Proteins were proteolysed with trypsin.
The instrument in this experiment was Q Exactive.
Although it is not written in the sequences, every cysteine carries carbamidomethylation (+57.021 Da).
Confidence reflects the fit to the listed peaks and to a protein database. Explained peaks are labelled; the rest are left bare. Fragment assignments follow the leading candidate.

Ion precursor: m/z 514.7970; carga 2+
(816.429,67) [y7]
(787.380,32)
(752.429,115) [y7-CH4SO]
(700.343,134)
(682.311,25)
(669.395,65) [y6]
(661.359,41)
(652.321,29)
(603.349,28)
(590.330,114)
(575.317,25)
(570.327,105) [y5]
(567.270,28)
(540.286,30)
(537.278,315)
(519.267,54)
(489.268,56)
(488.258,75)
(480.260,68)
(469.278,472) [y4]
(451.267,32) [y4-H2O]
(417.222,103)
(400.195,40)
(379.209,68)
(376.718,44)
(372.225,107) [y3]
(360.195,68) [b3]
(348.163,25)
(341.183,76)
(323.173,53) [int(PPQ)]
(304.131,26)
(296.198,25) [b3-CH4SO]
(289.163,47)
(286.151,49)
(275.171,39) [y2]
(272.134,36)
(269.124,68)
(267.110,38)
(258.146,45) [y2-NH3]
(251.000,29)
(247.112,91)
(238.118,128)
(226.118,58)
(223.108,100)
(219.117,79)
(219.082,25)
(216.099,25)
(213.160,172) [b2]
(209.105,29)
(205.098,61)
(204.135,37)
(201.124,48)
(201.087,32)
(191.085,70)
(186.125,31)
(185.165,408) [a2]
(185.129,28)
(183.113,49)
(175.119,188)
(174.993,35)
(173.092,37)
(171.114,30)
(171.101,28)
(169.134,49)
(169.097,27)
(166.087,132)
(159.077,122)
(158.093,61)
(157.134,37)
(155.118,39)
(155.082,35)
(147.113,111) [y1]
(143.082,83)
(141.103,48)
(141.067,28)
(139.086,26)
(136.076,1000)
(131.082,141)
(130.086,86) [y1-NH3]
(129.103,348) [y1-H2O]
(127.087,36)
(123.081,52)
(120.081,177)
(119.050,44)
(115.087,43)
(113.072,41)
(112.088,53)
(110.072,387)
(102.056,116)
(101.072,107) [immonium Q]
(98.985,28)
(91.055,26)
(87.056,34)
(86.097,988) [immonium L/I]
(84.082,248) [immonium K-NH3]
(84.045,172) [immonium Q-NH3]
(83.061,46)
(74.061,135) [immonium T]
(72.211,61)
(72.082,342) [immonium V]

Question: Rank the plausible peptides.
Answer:
* IVM(ox)VTPPQK - confident, 99%

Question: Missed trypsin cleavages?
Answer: Zero.

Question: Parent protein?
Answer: Histidinol dehydrogenase (hisD, A0A0K2G8J1), residues 155 to 163.

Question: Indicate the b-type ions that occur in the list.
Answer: b2 and b3.